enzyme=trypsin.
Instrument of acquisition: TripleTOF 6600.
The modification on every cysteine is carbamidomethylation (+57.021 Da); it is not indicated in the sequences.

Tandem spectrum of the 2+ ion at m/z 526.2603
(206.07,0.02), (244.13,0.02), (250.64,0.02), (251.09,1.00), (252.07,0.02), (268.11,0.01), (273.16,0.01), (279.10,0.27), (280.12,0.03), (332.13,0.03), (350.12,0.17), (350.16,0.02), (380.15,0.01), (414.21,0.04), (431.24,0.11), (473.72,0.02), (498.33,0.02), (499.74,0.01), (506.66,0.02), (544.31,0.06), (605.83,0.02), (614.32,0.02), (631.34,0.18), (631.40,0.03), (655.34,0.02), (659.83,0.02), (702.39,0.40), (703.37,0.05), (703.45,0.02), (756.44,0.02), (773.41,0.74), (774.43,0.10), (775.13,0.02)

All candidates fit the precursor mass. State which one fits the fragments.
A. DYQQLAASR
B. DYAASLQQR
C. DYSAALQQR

Option: B; peptide: DYAASLQQR. Compare the matched b and y ions: 2 for A, 6 for B and 4 for C.

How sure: 99%
Marked peaks: 431.24 y3 | 544.31 y4 | 631.34 y5 | 702.39 y6 | 773.41 y7 | 279.10 b2 | 350.12 b3 | 414.21 y3-17 | 614.32 y5-17 | 332.13 b3-18 | 251.09 a2